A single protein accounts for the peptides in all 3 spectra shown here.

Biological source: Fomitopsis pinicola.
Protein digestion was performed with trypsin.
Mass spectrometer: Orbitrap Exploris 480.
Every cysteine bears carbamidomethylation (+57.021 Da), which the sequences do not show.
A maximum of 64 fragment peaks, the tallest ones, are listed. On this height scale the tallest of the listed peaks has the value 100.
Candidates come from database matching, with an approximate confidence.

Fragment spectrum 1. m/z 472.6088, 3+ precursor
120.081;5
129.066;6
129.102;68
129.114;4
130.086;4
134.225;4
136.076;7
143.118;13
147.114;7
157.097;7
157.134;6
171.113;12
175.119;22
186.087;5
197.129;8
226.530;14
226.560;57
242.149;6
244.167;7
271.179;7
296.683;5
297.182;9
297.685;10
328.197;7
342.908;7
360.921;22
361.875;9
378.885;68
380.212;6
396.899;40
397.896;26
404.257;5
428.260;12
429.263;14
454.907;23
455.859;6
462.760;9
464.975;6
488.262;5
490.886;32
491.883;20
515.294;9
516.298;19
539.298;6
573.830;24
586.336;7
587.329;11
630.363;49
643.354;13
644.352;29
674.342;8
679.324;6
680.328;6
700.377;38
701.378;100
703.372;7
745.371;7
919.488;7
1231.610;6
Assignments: y1 = 175.119, y3 = 404.257, y8 = 919.488, y10++ = 573.830, y11++ = 630.363, b2 = 157.097, b6++ = 297.685, y4-H2O = 515.294, y5-H2O = 586.336, a2 = 129.102, Imm-F = 120.081, Imm-R = 129.114
Top hit: GVLARPFAAETKR, near certain, 99%

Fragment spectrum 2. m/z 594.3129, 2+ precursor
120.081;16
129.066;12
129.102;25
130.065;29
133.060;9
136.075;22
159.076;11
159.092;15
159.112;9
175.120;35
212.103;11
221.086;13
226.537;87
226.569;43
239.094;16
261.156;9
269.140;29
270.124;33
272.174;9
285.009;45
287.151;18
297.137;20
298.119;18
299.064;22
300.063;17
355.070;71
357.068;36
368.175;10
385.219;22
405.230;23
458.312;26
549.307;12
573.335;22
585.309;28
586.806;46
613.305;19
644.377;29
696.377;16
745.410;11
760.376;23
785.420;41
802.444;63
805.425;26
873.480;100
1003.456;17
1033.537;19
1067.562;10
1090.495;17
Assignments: y1 = 175.120, y4 = 458.312, y5 = 573.335, y6 = 644.377, y7 = 745.410, y8 = 802.444, y9 = 873.480, y8-NH3 = 785.420, b2-H2O = 297.137, b2-NH3 = 298.119, b3-H2O = 368.175, a2 = 287.151, precursor-H2O++ = 585.309, Imm-W = 159.092
Top hit: QWAGTADIVAR, near certain, 99%
Likely interfering peptide: VSDQFTAM(ox)FK (2+, m/z 595.28): y5 = 613.305, y6 = 760.376, y8 = 1003.456, y9 = 1090.495

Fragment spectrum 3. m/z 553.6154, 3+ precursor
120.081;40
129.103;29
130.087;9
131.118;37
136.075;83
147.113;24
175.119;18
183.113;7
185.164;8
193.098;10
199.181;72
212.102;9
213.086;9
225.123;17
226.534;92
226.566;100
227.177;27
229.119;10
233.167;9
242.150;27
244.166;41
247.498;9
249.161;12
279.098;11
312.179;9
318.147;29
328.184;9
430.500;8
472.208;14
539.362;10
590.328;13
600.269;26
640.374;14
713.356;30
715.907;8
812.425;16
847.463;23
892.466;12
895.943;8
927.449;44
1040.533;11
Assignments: y1 = 175.119, y2 = 312.179, y3 = 472.208, y4 = 600.269, y5 = 713.356, y6 = 812.425, y7 = 927.449, y8 = 1040.533, b2 = 242.150, b2-NH3 = 225.123, Imm-Y = 136.075
Top hit: LQVDYIDVLQCHR, very likely, 95%

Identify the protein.
NADP-dependent oxidoreductase domain-containing protein (FOMPIDRAFT_1026254, S8EXJ8, Fomitopsis schrenkii).

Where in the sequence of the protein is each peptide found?
LQVDYIDVLQCHR (143-155), GVLARPFAAETKR (244-256), QWAGTADIVAR (268-278).

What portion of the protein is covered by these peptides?
11% (37 of 349 residues).